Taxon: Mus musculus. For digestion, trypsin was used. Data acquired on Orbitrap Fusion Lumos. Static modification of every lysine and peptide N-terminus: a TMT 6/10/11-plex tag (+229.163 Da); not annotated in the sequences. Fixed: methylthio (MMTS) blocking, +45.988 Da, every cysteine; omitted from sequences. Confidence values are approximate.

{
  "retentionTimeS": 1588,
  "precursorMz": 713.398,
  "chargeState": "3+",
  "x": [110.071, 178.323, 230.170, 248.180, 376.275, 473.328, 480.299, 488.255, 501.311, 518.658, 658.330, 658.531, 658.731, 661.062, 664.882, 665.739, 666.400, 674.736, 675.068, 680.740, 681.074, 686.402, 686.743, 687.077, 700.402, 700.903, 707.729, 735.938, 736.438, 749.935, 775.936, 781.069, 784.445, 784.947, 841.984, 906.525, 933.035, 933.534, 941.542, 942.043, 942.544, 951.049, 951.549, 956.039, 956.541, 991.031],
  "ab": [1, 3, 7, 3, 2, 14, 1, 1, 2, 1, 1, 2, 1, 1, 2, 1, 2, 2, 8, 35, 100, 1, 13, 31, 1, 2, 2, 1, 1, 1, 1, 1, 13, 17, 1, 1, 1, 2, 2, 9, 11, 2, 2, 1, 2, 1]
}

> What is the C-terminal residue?
K (lysine).

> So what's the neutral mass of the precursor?
The expression (m/z − 1.00728) × 3 evaluates to 2137.172 Da.

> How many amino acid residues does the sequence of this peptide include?
Residue count: 12.

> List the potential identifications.
EEKRPTEAVS(+79.97)PK (confident, 99%)

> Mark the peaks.
- y1, 376.275
- y2, 473.328
- b2, 488.255
- b4^2, 501.311
- b7^2, 664.882
- b8^2, 700.402
- b9^2, 749.935
- y7-98, 942.544
- b10-98^2, 784.445
- p-98^3, 680.740
- p-17^3, 707.729
- tag ion, 230.170
- b8^2 iso1, 700.903
- b10-98^2 iso1, 784.947

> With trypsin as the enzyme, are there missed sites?
The chain stayed uncut after K3, which makes 1.